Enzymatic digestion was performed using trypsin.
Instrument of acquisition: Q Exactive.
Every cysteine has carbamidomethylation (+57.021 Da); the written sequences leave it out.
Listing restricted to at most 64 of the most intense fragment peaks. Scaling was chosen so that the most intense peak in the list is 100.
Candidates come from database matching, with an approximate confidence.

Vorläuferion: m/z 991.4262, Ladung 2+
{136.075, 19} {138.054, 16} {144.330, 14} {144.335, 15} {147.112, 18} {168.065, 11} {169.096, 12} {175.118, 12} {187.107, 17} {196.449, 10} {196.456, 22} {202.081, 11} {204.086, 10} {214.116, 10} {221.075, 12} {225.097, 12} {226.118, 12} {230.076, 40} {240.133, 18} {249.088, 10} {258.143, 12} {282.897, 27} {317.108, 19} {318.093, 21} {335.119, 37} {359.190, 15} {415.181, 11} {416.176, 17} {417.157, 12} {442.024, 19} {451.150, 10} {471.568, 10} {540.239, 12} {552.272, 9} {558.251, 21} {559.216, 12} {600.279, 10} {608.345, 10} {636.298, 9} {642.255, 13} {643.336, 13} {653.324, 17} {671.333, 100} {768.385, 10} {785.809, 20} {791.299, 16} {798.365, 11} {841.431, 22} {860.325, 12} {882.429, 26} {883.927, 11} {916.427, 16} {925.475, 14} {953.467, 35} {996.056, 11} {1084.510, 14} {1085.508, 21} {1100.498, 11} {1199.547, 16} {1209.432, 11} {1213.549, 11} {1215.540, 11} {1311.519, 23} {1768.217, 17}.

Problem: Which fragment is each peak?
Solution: 221.075: y2, 335.119: y3, 1311.519: y12, 558.251: b5, 671.333: b6, 768.385: b7, 882.429: b8, 953.467: b9, 1084.510: b10, 1213.549: b11, 317.108: y3-H2O, 318.093: y3-NH3, 416.176: y4-H2O, 417.157: y4-NH3, 240.133: b2-NH3, 540.239: b5-H2O, 653.324: b6-H2O, 643.336: a6, 925.475: a9, 415.181: int(EGDL)

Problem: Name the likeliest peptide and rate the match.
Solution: KQEGDLPNAMETM(+15.99)SVNDS (95%)

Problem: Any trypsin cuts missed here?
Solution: Yes; the enzyme missed 1, after K1.

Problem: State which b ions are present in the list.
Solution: b5, b6, b7, b8, b9, b10 and b11.

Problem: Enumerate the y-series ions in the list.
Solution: y2, y3 and y12.

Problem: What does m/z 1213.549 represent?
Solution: The m/z 1213.549 peak is b11, meaning the first 11 residues (KQEGDLPNAME), charge 1+.